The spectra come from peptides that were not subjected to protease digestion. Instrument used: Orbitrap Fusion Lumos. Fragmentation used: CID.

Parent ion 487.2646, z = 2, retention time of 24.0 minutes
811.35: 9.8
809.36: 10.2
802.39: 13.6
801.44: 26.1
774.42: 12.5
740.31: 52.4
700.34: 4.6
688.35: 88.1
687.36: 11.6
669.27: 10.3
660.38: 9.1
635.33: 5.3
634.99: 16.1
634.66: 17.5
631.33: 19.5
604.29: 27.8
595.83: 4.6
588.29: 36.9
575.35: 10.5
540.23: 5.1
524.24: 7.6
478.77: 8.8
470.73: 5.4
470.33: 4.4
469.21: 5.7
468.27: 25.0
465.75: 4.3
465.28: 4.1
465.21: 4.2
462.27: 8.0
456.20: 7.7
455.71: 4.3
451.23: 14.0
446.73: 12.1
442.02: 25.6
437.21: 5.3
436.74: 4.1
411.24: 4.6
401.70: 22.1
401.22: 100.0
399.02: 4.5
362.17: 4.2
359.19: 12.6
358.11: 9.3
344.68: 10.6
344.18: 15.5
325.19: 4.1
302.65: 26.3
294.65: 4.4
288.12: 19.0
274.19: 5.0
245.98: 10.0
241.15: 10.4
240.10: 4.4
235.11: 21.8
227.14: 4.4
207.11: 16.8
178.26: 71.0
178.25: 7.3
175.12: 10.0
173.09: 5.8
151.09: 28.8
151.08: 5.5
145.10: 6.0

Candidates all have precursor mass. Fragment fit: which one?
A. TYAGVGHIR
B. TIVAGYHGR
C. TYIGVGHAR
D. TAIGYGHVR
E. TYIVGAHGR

Option D, TAIGYGHVR. b and y ions matched in the spectrum: 2 for A, 2 for B, 2 for C, 12 for D and 2 for E.

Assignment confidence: confident
Marked peaks: y1+ at 175.12, y2+ at 274.19, y3+ at 411.24, y4+ at 468.27, y5+ at 631.33, y6+ at 688.35, y6++ at 344.68, y7+ at 801.44, y7++ at 401.22, y8++ at 436.74, b2+ at 173.09, b7+ at 700.34, b4-H2O+ at 325.19, a2+ at 145.10
Further peaks fit a co-eluting peptide: TADVHFER, charge 2, m/z 487.74; its peaks: b3+ at 288.12, y3+ at 451.23, b5+ at 524.24, y4+ at 588.29, y5+ at 687.36, y6+ at 802.39